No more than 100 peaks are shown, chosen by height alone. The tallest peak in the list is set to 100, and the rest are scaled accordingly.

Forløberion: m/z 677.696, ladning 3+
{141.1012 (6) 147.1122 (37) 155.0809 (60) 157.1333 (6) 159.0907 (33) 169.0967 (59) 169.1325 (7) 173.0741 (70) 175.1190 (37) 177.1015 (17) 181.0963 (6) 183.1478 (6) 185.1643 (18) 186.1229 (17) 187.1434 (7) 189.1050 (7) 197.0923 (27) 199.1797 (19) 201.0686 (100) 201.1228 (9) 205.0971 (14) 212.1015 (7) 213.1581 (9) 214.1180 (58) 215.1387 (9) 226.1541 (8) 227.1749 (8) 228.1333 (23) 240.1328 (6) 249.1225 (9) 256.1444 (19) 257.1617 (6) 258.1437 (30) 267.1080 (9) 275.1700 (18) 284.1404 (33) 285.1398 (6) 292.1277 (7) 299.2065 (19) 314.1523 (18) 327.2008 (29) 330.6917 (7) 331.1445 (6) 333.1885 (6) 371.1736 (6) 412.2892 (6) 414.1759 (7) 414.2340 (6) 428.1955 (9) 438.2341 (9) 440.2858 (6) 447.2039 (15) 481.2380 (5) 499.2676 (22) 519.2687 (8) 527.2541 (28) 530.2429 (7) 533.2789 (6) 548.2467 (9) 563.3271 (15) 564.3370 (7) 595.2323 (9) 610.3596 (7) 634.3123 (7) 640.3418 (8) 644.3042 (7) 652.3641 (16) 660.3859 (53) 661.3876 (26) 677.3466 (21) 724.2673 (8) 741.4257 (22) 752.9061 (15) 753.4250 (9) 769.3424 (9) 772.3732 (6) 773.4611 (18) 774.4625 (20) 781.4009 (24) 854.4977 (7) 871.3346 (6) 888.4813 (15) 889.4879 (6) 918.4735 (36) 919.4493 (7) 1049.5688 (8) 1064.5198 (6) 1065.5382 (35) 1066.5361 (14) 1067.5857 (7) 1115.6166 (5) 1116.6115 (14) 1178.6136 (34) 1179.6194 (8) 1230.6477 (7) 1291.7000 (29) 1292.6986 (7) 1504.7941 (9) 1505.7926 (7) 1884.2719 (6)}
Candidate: VNPCIGGVILFHETLYQK
Reliability: confident
Modifications: none
Chemical formula: C94H147N23O25S
Calculated mass: 2030.0659 Da
Share of listed intensity explained: 36%
Bonds covered: 12 of 17
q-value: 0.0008
Species: Felis catus
Neutral mass: 2030.066 Da
Peaks accounted for:
* 214.1180 = b2
* 147.1122 = y1
* 918.4735 = y7
* 1065.5382 = y8
* 1178.6136 = y9
* 258.1437 = y2-NH3
* 1291.7000 = y10
* 327.2008 = internal IGGV
* 527.2541 = b5
* 197.0923 = b2-NH3
* 781.4009 = y6
* 228.1333 = internal IGG
* 499.2676 = a5
* 275.1700 = y2
* 314.1523 = internal PCI
* 186.1229 = a2
* 652.3641 = y5
* 752.9061 = y13++
* 1066.5361 = y8 M+1
* 1504.7941 = y13
* 438.2341 = y3
* 428.1955 = internal NPCI
* 1179.6194 = y9 M+1
* 414.1759 = b4
* 1292.6986 = y10 M+1
* 1505.7926 = y13 M+1
* 331.1445 = internal CIGG
* 257.1617 = y2-H2O
* 371.1736 = internal PCIG
* 533.2789 = y8++
* 481.2380 = internal HETL

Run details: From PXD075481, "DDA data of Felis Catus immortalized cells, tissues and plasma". Organism(s): Felis catus. Sample conditions: material: brain tissue; health: healthy. Enzyme: trypsin. Instrument: Q Exactive HF, HCD.